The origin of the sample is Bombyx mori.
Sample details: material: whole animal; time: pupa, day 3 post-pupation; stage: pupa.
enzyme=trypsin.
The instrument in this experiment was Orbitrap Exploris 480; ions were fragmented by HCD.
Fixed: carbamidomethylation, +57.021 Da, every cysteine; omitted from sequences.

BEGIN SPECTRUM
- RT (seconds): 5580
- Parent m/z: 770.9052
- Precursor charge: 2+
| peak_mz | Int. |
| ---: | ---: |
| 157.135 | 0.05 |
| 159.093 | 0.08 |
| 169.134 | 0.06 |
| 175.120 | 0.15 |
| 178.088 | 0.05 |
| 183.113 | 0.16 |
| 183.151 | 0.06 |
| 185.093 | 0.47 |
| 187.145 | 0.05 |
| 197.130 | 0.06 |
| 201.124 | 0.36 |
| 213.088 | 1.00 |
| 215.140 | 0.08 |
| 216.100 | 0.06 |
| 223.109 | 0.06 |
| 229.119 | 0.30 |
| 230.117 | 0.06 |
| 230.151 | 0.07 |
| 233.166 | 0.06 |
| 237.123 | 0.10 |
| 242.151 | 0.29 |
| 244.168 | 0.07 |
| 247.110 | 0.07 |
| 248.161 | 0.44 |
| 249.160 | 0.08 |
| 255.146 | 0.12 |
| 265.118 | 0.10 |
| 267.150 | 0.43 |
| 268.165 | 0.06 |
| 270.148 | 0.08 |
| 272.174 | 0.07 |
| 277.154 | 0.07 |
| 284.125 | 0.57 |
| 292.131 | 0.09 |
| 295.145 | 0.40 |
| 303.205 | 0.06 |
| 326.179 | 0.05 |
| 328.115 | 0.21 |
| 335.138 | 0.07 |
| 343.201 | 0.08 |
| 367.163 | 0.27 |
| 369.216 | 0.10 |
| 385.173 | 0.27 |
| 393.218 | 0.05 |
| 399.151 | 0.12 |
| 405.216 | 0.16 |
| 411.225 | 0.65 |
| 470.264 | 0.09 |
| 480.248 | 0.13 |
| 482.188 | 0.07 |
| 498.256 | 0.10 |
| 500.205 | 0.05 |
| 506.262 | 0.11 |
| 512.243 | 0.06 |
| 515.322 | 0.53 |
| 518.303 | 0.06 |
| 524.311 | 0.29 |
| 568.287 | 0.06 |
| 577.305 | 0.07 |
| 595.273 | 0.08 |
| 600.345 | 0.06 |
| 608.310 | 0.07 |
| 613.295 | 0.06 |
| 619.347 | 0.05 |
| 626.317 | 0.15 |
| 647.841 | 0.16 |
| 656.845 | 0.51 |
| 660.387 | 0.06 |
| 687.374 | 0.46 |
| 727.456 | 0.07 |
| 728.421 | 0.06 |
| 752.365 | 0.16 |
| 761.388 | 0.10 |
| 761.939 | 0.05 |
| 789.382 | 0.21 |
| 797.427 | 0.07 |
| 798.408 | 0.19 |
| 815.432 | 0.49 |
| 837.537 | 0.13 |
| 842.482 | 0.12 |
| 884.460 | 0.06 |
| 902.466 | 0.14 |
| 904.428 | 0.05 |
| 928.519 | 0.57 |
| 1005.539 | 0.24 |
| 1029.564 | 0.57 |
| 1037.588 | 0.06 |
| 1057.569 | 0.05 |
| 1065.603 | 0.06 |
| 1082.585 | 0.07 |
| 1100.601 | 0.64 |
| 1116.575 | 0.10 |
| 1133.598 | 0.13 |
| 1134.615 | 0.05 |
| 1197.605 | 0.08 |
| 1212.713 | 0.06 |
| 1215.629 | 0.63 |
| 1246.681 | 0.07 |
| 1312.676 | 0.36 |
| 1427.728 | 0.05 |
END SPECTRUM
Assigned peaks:
mz,ion
248.161,y2+ +TK
411.225,y3+ +Y
524.311,y4+ +I
687.374,y5+ +Y
815.432,y6+ +Q
928.519,y7+ +L
1029.564,y8+ +T
1100.601,y9+ +A
1215.629,y10+ +D
1312.676,y11+ +P
656.845,y11++
229.119,b2+ +ID
230.151,y2-H2O+
393.218,y3-H2O+
797.427,y6-H2O+
798.408,y6-NH3+
1082.585,y9-H2O+
647.841,y11-H2O++
595.273,b6-H2O+
201.124,a2+
185.093,int DP-CO
187.145,int TL-CO
197.130,int TL-H2O
213.088,int DP
215.140,int TL
237.123,int YT-CO
242.151,int LQ
247.110,int YT-H2O
249.160,int YI-CO
265.118,int YT
277.154,int YI
284.125,int PDA
292.131,int QY
328.115,int DPD
343.201,int TLQ
385.173,int PDAT
399.151,int DPDA
405.216,int LQY
498.256,int PDATL
506.262,int TLQY
626.317,int PDATLQ
Possible identities:
- IDPDATLQYIYTK, good, 90%
Chemical formula: C71H109N15O23 | Monoisotopic mass: 1539.7821 Da | Explained intensity: 65% | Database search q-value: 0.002 | From protein: NEDD8-activating enzyme E1 catalytic subunit (A0A8R1WJ63)
Likely co-fragmented peptide: FFIQYNNVPTGIK, charge 2, m/z 770.91; its peaks: b2+ 295.145, y5+ 515.322, y8+ 842.482, y9+ 1005.539, y10+ 1133.598, y11+ 1246.681